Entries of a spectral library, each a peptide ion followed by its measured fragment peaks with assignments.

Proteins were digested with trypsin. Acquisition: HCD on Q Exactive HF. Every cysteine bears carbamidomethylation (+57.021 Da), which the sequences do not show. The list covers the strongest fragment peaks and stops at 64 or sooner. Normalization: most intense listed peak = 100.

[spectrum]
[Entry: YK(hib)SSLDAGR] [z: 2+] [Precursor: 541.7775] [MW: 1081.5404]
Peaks
152.11	3
154.83	1
156.08	2
170.12	30
175.12	3 <y1>
176.33	1
181.10	4
187.14	2
193.10	2
195.09	2
199.55	1
214.71	1
214.72	1
215.14	1
232.14	2 <y2>
239.11	3
243.13	2
247.14	2
300.93	2
301.06	2
302.17	1 <internal K(hib)S>
303.06	1
303.16	1
303.18	18 <y3>
350.21	7 <a2>
354.25	1
360.19	4 <b2-H2O>
361.18	7 <b2-NH3>
366.59	1
378.20	20 <b2>
418.21	5 <y4>
424.47	1
442.23	1
460.25	3 <y8^2>
465.24	7 <b3>
531.29	3 <y5>
544.81	1
565.31	1
566.31	2
617.31	1
618.32	17 <y6>
618.37	1
687.34	4 <y7-H2O>
705.35	100 <y7>
705.41	1
705.42	2
719.39	1
755.76	1
901.47	1 <y8-H2O>
919.48	7 <y8>
936.51	1
939.47	2
949.13	1
955.00	1
962.00	1
Confidence in the match: 90%

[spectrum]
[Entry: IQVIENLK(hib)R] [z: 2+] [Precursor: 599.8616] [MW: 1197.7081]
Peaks
157.13	1
175.12	12 <y1>
181.10	1
183.11	2
185.16	3 <internal VI-CO>
187.14	1
197.13	1
200.14	3 <internal QV-CO>
201.12	1
208.10	4
213.16	3 <internal VI>
214.15	3 <a2>
225.12	16 <b2-NH3>
228.13	3 <internal QV>
242.15	79 <b2>
242.16	1
243.13	2 <internal IE>
296.20	1
300.93	1
324.19	2 <b3-NH3>
341.22	24 <b3>
372.22	1 <y2-NH3>
389.25	4 <y2>
426.31	1 <a4>
454.30	2 <b4>
470.26	1 <internal QVIE>
486.27	1
502.33	5 <y3>
515.29	2
534.31	8 <y8-H2O^2>
582.34	2
583.25	1
616.38	15 <y4>
672.37	2
680.37	1 <b6-NH3>
727.41	1 <y5-H2O>
728.41	2
745.42	35 <y5>
770.36	1
785.45	2
841.48	1 <y6-NH3>
858.50	61 <y6>
914.47	1
932.51	1
939.55	1 <y7-H2O>
940.54	2 <y7-NH3>
957.57	100 <y7>
957.67	1
1068.60	7 <y8-NH3>
1085.63	4 <y8>
Confidence in the match: 90%

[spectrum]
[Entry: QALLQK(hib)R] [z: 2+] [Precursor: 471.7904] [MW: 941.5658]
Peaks
154.10	22
155.08	18
158.09	2 <y1-NH3>
163.08	1
170.12	2
172.11	21 <a2>
175.12	17 <y1>
181.27	1
182.09	32 <b2-H2O>
183.08	7 <b2-NH3>
199.18	9 <internal LL-CO>
200.10	20 <b2>
206.17	2
214.77	2
223.11	3
227.18	4 <internal LL>
242.15	3 <internal LQ>
268.17	7
295.18	12 <b3-H2O>
296.16	14 <b3-NH3>
298.18	2
299.15	2
300.93	3
313.19	16 <b3>
315.70	6 <y4^2>
326.17	2
371.24	2 <y2-H2O>
372.24	2 <y5^2>
380.27	3
381.25	4
389.25	34 <y2>
408.26	3 <b4-H2O>
409.24	4 <b4-NH3>
413.54	2
426.27	2 <b4>
453.78	2
456.29	2 <internal LQK(hib)>
462.76	2
462.79	99 <prec-H2O^2>
462.82	3
482.27	3
499.30	12 <y3-H2O>
500.28	9 <y3-NH3>
517.28	2
517.31	100 <y3>
536.32	3 <b5-H2O>
595.36	3
612.38	3 <y4-H2O>
613.37	5 <y4-NH3>
630.39	84 <y4>
630.45	3
712.47	2
726.45	2 <y5-NH3>
743.48	69 <y5>
814.52	13 <y6>
Confidence in the match: 90%